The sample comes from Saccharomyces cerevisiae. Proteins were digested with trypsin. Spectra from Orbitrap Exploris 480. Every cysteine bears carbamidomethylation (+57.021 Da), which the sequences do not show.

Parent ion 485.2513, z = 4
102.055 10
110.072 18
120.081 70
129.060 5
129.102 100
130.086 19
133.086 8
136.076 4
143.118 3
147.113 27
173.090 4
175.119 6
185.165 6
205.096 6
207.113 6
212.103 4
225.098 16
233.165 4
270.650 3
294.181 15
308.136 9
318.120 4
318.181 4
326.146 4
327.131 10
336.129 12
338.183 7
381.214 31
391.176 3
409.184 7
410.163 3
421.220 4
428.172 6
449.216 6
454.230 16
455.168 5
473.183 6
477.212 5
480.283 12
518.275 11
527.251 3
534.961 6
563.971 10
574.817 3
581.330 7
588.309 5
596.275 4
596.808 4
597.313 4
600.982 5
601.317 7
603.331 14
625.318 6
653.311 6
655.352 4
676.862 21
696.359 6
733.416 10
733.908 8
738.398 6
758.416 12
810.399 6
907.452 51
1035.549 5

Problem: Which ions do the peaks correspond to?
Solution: 110.072 H immonium | 120.081 F immonium | 129.102 y1-H2O | 130.086 y1-NH3 | 147.113 y1 | 205.096 internal FG | 212.103 internal PN | 225.098 internal SH | 294.181 y2 | 308.136 internal TSH-H2O | 318.181 internal LFG | 326.146 internal TSH | 327.131 internal PND | 338.183 internal SHL | 381.214 y3 | 409.184 b4-CH4SO | 454.230 y8^2 | 455.168 b4-H2O | 473.183 b4 | 480.283 y4 | 518.275 y9^2 | 534.961 y14^3 | 563.971 y15^3 | 574.817 y10^2 | 581.330 y5 | 603.331 y11^2 | 676.862 y12^2 | 696.359 y6 | 810.399 y7 | 907.452 y8 | 1035.549 y9

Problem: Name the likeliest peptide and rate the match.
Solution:
1. M[+15.9949]TSHLFGLKPNDTVSFK: confident, 99%

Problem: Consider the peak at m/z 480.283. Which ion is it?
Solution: You are looking at y4 at m/z 480.283, which corresponds to the last 4 residues (VSFK), charge 1+.

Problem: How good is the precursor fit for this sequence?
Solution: The theoretical m/z is 485.2502, which gives an error of +2.3 ppm.